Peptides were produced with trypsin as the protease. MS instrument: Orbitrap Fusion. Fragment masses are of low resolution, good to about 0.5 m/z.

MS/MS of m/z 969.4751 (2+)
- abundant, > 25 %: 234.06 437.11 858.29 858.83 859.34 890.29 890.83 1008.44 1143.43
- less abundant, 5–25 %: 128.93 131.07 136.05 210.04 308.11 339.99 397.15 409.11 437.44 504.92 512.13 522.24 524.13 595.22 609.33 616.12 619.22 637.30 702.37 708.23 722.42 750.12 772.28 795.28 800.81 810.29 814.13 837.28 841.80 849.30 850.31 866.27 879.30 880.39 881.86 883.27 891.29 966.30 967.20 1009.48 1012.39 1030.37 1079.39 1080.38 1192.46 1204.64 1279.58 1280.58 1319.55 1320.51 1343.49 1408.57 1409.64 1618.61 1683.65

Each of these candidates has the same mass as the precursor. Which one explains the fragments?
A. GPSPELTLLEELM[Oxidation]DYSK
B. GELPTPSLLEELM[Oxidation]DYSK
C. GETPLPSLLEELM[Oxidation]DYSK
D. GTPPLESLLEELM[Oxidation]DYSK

D - GTPPLESLLEELM[Oxidation]DYSK. b and y ions with a match: 10 for A, 10 for B, 10 for C and 12 for D.

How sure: 99%
Ion assignments:
128.93 → y1-H2O
131.07 → a2
136.05 → Y immonium
234.06 → y2
397.15 → y3
512.13 → y4
595.22 → b6
772.28 → y6
795.28 → b8
841.80 → y14^2+
883.27 → y7-H2O
890.29 → y15^2+
1012.39 → y8-H2O
1030.37 → y8
1143.43 → y9
1279.58 → b12
1343.49 → y11
1408.57 → b13-H2O
1409.64 → b13-H2O M+1